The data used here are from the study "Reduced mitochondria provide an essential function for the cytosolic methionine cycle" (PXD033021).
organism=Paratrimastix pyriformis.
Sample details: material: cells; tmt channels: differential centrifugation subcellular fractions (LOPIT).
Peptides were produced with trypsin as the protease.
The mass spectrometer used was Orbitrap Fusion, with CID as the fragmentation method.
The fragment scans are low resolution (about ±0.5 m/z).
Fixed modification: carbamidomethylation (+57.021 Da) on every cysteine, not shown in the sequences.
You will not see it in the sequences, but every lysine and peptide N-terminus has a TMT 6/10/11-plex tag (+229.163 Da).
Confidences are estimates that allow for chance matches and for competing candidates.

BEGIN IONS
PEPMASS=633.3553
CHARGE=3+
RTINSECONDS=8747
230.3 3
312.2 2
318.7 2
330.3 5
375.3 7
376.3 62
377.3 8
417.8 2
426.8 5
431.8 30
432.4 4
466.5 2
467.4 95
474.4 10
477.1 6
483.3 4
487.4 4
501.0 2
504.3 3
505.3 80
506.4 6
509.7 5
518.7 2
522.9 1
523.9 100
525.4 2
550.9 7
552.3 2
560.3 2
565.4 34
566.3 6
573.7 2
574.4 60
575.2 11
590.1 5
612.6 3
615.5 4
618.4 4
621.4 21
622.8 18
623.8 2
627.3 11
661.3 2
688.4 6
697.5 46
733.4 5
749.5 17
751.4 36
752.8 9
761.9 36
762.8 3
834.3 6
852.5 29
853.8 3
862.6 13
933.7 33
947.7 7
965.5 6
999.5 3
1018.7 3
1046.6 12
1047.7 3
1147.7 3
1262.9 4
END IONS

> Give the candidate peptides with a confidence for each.
FFPQLALTDMEK 99%

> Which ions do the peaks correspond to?
y1 = 376.3, y2 = 505.3, y4 = 751.4, y5 = 852.5, y5^2 = 426.8, y6 = 965.5, y6^2 = 483.3, b3 = 621.4, b4 = 749.5, b5 = 862.6, b5^2 = 431.8, b6^2 = 467.4, b7 = 1046.6, b7^2 = 523.9, b8 = 1147.7, b8^2 = 574.4, b10^2 = 697.5, y3-H2O = 618.4, y4-H2O = 733.4, y6-H2O^2 = 474.4, b8-H2O^2 = 565.4, b9-H2O^2 = 622.8, p-H2O^3 = 627.3, b7 isotope = 1047.7